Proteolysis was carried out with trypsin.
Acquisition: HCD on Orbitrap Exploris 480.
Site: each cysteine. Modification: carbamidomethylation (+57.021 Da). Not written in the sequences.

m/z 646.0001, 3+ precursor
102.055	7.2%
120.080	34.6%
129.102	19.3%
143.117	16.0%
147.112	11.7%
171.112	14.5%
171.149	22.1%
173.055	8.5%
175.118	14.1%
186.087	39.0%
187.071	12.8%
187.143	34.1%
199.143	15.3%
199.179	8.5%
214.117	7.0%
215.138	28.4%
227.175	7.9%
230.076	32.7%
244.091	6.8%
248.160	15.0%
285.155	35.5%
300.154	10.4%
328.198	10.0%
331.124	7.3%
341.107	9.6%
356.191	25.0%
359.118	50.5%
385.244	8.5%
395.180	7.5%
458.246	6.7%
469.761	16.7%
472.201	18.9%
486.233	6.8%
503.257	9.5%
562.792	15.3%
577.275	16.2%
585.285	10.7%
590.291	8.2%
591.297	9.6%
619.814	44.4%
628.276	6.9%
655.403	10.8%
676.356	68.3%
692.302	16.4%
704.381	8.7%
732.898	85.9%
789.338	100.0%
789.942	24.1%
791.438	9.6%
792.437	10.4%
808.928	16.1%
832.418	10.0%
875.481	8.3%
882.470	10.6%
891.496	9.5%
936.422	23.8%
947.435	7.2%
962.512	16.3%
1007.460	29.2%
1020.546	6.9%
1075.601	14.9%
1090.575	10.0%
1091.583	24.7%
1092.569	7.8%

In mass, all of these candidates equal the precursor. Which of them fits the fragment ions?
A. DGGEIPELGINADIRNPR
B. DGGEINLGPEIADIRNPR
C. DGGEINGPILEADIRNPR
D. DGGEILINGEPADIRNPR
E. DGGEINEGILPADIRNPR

D. How many b and y ions does each candidate match? 9 for A, 9 for B, 9 for C, 13 for D and 10 for E.

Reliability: 99%
Fragment ions: 102.06 [Imm-E], 173.06 [b2], 175.12 [y1], 230.08 [b3], 244.09 [int. GGE], 285.16 [int. ING], 300.15 [int. GEI], 331.12 [a4], 341.11 [b4-18], 359.12 [b4], 469.76 [y8(2+)], 472.20 [b5], 562.79 [y10(2+)], 585.29 [b6], 619.81 [y11(2+)], 655.40 [y5], 676.36 [y12(2+)], 732.90 [y13(2+)], 882.47 [y16(2+)]